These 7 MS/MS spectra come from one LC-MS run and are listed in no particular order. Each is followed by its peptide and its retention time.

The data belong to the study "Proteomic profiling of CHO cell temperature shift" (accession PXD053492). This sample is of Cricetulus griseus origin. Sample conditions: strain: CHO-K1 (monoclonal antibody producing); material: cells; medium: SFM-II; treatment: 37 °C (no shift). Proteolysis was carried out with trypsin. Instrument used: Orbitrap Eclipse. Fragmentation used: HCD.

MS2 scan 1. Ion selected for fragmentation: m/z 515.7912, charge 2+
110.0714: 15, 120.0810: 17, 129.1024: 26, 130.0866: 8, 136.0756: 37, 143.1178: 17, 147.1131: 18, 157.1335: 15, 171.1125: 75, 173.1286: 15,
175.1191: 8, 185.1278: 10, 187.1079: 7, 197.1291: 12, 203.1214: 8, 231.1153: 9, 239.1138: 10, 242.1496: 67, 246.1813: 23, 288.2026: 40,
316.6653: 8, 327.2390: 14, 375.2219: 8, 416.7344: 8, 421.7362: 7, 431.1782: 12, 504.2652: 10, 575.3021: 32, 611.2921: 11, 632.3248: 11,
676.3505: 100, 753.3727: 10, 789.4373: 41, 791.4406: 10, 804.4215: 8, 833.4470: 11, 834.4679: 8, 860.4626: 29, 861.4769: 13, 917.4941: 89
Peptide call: LGALTAEEVK
Reliability: confident
Other possibilities: nothing close
Matched peaks: 129.1024: y(1)-H2O, 130.0866: y(1)-NH3, 143.1178: a(2), 147.1131: y(1), 157.1335: internal AL-CO, 171.1125: b(2), 185.1278: internal AL, 242.1496: b(3), 246.1813: y(2), 375.2219: y(3), 421.7362: y(8)-H2O 2+, 431.1782: internal TAEE, 504.2652: y(4), 575.3021: y(5), 676.3505: y(6), 789.4373: y(7), 860.4626: y(8), 917.4941: y(9)
Elution time: 51.6 minutes

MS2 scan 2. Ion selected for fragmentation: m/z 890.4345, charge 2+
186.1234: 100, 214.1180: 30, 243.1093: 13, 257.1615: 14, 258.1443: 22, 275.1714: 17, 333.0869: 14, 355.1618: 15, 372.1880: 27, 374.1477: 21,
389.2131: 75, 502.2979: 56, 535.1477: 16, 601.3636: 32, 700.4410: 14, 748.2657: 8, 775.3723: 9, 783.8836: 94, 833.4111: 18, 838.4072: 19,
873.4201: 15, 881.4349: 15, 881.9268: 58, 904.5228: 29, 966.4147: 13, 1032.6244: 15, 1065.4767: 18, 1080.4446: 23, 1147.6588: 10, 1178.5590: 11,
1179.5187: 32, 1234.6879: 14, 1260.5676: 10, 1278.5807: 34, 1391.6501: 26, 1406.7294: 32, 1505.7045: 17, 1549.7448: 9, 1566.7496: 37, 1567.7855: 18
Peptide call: NVC[+57.0215]GDSDKGFVVINQK
Reliability: confident
Other possibilities: nothing close
Matched peaks: 186.1234: a(2), 214.1180: b(2), 243.1093: internal NQ, 257.1615: y(2)-H2O, 258.1443: y(2)-NH3, 275.1714: y(2), 333.0869: internal C[+57.0215]GD, 372.1880: y(3)-NH3, 374.1477: b(3), 389.2131: y(3), 502.2979: y(4), 601.3636: y(5), 700.4410: y(6), 748.2657: b(7), 775.3723: y(14)-NH3 2+, 783.8836: y(14) 2+, 833.4111: y(15) 2+, 881.4349: p-H2O 2+, 881.9268: p-NH3 2+, 904.5228: y(8), 1032.6244: y(9), 1080.4446: b(10), 1147.6588: y(10), 1179.5187: b(11), 1234.6879: y(11), 1260.5676: b(12)-H2O, 1278.5807: b(12), 1391.6501: b(13), 1406.7294: y(13), 1505.7045: b(14), 1549.7448: y(14)-NH3, 1566.7496: y(14)
Elution time: 54.4 minutes

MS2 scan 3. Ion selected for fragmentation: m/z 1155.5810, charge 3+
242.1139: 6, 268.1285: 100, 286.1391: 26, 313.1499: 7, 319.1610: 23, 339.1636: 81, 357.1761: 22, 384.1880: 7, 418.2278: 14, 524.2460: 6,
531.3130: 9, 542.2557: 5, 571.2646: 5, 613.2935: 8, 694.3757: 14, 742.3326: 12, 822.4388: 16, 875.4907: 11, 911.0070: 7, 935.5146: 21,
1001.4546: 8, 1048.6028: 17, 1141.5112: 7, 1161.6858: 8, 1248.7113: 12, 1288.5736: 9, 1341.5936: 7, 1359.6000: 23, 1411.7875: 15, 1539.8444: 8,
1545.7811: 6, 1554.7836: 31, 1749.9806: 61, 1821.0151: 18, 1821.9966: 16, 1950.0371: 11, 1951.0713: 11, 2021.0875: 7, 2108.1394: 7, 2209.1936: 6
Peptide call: [+42.0106]-AATAPSAGASAAESATSAEAPLQYSLLLQYLVGDK
Reliability: confident
Other possibilities: nothing close
Matched peaks: 268.1285: b(3)-H2O, 286.1391: b(3), 313.1499: internal PSAG, 319.1610: y(3), 339.1636: b(4)-H2O, 357.1761: b(4), 384.1880: internal PSAGA, 418.2278: y(4), 531.3130: y(5), 694.3757: y(6), 822.4388: y(7), 875.4907: y(15) 2+, 911.0070: y(16) 2+, 935.5146: y(8), 1048.6028: y(9), 1161.6858: y(10), 1248.7113: y(11), 1411.7875: y(12), 1539.8444: y(13), 1545.7811: y(31)-H2O 2+, 1554.7836: y(31) 2+, 1749.9806: y(15), 1821.0151: y(16), 1950.0371: y(17), 2021.0875: y(18), 2108.1394: y(19), 2209.1936: y(20)
Elution time: 143.2 minutes

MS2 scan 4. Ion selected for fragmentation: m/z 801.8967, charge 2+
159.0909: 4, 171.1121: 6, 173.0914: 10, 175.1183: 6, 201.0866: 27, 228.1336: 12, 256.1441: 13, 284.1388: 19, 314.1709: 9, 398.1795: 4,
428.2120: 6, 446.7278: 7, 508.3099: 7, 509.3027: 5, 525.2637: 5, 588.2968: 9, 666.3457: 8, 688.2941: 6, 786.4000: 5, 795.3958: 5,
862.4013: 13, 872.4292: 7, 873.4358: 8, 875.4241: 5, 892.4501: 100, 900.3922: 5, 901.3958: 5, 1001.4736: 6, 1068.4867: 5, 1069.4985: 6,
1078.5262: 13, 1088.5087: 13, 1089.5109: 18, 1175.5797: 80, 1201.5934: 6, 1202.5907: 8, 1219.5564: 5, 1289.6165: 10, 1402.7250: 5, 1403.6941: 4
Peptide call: AELNPWPEYINTR
Reliability: confident
Other possibilities: nothing close
Matched peaks: 159.0909: imm. W, 173.0914: a(2), 175.1183: y(1), 201.0866: b(2), 228.1336: internal LN, 256.1441: internal PW-CO, 284.1388: internal PW, 314.1709: b(3), 398.1795: internal NPW, 428.2120: b(4), 446.7278: y(7) 2+, 525.2637: b(5), 588.2968: y(9) 2+, 795.3958: y(6), 875.4241: y(7)-NH3, 892.4501: y(7), 1078.5262: y(8), 1175.5797: y(9), 1289.6165: y(10)
Probably mixed in: TPEQC[+57.0215]PSVVSLLSESYNPHVR (3+, m/z 800.39): 872.4292: y(7), 1001.4736: y(8), 1088.5087: y(9), 1201.5934: y(10)
Elution time: 92.0 minutes

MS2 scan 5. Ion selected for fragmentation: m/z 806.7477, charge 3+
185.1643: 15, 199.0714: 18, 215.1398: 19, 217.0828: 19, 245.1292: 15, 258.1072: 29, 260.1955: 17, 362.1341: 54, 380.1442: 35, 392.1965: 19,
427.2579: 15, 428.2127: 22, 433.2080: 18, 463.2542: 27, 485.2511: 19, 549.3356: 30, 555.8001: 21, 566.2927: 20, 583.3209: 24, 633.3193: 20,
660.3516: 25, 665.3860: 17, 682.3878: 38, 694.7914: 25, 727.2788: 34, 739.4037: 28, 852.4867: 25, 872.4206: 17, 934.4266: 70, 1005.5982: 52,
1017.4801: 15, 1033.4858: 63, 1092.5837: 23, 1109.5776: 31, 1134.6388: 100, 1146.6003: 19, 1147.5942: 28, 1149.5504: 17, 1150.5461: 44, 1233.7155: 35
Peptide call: QQVQVVGLQEYLVNC[+57.0215]ADDVIK
Reliability: confident
Other possibilities: nothing close
Matched peaks: 260.1955: y(2), 428.2127: internal GLQE, 566.2927: b(5)-NH3, 583.3209: b(5), 660.3516: y(6), 682.3878: b(6), 739.4037: b(7), 852.4867: b(8), 934.4266: y(8), 1033.4858: y(9), 1092.5837: b(10)-NH3, 1109.5776: b(10), 1146.6003: y(10)
Elution time: 122.8 minutes

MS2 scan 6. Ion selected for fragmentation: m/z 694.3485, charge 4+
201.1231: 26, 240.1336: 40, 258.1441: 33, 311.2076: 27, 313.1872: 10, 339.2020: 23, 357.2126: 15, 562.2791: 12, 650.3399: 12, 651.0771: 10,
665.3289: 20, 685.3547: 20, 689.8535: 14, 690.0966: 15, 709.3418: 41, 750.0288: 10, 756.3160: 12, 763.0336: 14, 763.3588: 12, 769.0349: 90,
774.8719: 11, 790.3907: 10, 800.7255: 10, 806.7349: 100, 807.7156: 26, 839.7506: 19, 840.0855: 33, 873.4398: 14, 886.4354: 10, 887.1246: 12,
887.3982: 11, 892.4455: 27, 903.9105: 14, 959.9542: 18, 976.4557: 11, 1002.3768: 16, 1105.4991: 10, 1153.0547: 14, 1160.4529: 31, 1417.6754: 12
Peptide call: VGTVIGSNKLEQMPSKEDAVEHFMK
Reliability: confident
Other possibilities: nothing close
Matched peaks: 201.1231: internal TV, 240.1336: b(3)-H2O, 258.1441: b(3), 313.1872: internal PSK, 339.2020: b(4)-H2O, 357.2126: b(4), 562.2791: y(4), 689.8535: p-H2O 4+, 690.0966: p-NH3 4+, 709.3418: y(12) 2+, 750.0288: y(19) 3+, 769.0349: y(20) 3+, 790.3907: y(6), 806.7349: y(21) 3+, 839.7506: y(22) 3+, 840.0855: y(22) 3+ M+1, 873.4398: y(23) 3+, 892.4455: y(24) 3+, 959.9542: y(16) 2+, 976.4557: y(8), 1105.4991: y(9), 1153.0547: y(20) 2+, 1417.6754: y(12)
Elution time: 71.2 minutes

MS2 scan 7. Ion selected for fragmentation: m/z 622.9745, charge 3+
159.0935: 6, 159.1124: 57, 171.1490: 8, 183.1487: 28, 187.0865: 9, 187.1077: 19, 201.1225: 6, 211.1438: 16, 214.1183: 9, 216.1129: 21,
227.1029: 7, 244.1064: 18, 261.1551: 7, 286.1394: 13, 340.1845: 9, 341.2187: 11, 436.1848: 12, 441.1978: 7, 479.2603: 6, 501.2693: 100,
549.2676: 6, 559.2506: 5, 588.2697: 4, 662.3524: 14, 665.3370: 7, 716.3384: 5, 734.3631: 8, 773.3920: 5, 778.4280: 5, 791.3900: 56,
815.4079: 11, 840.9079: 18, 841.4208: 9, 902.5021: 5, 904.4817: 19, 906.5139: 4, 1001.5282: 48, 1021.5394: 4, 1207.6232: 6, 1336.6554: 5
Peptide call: SVVNMEWDKIWAFNK
Reliability: confident
Other possibilities: nothing close
Matched peaks: 159.0935: imm. W, 159.1124: a(2), 187.1077: b(2), 261.1551: y(2), 479.2603: y(4), 559.2506: internal EWDK, 665.3370: y(5), 734.3631: y(11) 2+, 778.4280: y(6), 791.3900: y(12) 2+, 840.9079: y(13) 2+, 906.5139: y(7), 1021.5394: y(8), 1207.6232: y(9), 1336.6554: y(10)
Elution time: 107.2 minutes